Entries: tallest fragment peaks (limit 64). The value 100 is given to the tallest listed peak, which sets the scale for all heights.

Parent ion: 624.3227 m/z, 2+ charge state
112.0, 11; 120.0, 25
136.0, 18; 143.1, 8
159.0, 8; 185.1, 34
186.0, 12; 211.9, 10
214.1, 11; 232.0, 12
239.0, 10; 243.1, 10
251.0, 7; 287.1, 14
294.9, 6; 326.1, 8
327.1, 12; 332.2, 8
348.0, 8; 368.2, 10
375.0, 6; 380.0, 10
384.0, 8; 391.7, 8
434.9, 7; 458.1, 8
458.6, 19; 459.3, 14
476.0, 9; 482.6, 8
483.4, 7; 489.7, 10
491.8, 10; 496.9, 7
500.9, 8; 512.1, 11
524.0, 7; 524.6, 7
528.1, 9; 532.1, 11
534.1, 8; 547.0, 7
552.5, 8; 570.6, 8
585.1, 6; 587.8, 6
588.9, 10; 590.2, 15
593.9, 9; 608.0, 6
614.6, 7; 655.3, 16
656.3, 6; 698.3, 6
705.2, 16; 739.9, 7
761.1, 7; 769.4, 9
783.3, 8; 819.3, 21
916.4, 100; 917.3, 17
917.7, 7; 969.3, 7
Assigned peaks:
* 590.2 = y5
* 705.2 = y6 +D
* 819.3 = y7 +N
* 916.4 = y8 +P
* 458.6 = y8^2
* 532.1 = y9^2 +F
* 588.9 = y10^2 +L
* 185.1 = b2 +AL
* 332.2 = b3 +F
* 969.3 = b9-17
* 120.0 = immonium F
* 917.3 = y8 isotope
Sequence: ALFPNDTVQSR (0.99)
Molecular formula: C54H86N16O18
Explained intensity: 38%
Order not shown by the fragments: T7-R11

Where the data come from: This sample is of Cupriavidus necator H16 origin. Sample conditions: strain: H16 (ATCC 17699); material: cell pellet; medium: defined minimal medium DSM 55 modified. Digestion of the proteins employed trypsin. These spectra were measured on Orbitrap Fusion Lumos. Fragments were measured at unit resolution, so match them within 0.5 m/z.